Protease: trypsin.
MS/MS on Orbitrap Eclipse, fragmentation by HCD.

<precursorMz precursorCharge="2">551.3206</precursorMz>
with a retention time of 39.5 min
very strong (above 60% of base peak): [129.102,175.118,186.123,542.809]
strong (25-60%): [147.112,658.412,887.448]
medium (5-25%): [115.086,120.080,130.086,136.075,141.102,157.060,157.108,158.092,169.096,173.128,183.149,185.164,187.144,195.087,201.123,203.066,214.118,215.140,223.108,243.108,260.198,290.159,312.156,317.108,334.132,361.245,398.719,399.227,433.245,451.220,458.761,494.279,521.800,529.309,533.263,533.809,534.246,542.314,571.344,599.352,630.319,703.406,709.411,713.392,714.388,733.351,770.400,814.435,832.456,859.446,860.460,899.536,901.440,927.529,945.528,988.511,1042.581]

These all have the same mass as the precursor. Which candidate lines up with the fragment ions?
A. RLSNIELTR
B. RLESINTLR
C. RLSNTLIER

B; RLESINTLR.

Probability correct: 99%
Peak labels: 175.118 y1 +R | 703.406 y6 | 832.456 y7 +E | 945.528 y8 +L | 599.352 b5 | 713.392 b6 +N | 814.435 b7 +T | 927.529 b8 +L | 157.108 y1-H2O | 158.092 y1-NH3 | 398.719 b7-H2O++ | 542.314 precursor-H2O++ | 542.809 precursor-NH3++